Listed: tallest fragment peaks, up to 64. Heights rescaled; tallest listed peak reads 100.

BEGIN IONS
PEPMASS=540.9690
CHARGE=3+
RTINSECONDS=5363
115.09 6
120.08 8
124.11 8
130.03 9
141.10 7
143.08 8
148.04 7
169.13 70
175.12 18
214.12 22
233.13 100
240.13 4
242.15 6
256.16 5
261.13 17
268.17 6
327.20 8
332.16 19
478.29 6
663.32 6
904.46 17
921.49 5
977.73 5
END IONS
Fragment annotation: y1 +R at 175.12, y3 +RF at 478.29, y8 at 921.49, b2 +M(+15.99)I at 261.13, b3 +A at 332.16, y5-NH3 at 663.32, y8-NH3 at 904.46, b3-CH4SO at 268.17, a2 at 233.13, int(AA-CO) at 115.09, int(AA) at 143.08, int(AAA) at 214.12, int(LGA) at 242.15, int(IAA) at 256.16, int(IAAA) at 327.20, imm(F) at 120.08
Top candidate: M(+15.99)IAAALLGALSDRFR
Certainty: 0.90
Mods: oxidation on M1 | Formula: C71H121N21O20S | Calculated monoisotopic mass: 1619.8817 Da | Mass error: +2.1 ppm | Intensity explained: 70% | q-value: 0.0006 | Protein: Large ribosomal subunit protein uL4 (rplD, A0A4Y4B138) | Protein positions: 109-123 | Order not shown by the fragments: M1-I2, A4-L7, G8-D12, R13-F14

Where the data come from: The material is from Microbacterium sp. Conditions of this sample: strain: HG3. The digesting enzyme was trypsin. The instrument in this experiment was Q Exactive HF.